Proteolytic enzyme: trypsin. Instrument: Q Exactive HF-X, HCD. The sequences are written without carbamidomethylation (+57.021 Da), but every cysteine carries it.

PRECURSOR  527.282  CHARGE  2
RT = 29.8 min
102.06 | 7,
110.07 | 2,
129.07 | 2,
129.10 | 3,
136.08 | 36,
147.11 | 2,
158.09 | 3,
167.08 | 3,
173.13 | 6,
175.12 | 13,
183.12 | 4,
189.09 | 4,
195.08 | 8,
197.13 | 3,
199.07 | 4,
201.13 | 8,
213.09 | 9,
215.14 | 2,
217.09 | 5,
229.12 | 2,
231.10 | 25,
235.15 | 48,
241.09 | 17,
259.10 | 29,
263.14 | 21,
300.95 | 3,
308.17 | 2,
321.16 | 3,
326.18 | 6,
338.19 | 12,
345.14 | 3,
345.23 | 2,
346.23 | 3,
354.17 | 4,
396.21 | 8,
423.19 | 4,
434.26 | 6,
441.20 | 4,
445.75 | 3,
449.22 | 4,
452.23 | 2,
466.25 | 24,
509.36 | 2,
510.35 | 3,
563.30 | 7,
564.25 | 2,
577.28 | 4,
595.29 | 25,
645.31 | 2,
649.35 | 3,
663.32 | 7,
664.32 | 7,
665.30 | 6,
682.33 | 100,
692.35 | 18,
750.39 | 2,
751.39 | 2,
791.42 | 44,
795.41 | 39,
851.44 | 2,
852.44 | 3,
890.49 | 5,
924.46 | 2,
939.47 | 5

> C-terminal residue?
It is lysine (K).

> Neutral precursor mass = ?
That works out to 1052.549 Da: (m/z − 1.00728) × 2.

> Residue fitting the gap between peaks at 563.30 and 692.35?
The gap equals 129.05 and corresponds to glutamate (E), which has a residue mass of 129.04.

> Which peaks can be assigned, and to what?
- y1, 147.11
- y3, 434.26
- y4, 563.30
- y5, 692.35
- y6, 791.42
- y6++, 396.21
- y7, 890.49
- y7++, 445.75
- b2, 263.14
- y1-H2O, 129.10
- a2, 235.15
- imm(E), 102.06
- imm(Y), 136.08

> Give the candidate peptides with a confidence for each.
YVVEEMRK
Certainty: 0.99
Probably co-isolated: EEISEQYR (2+, m/z 527.25): y1 175.12, b2 259.10, y2 338.19, y3 466.25, y4 595.29, y5 682.33, y6 795.41, y7 924.46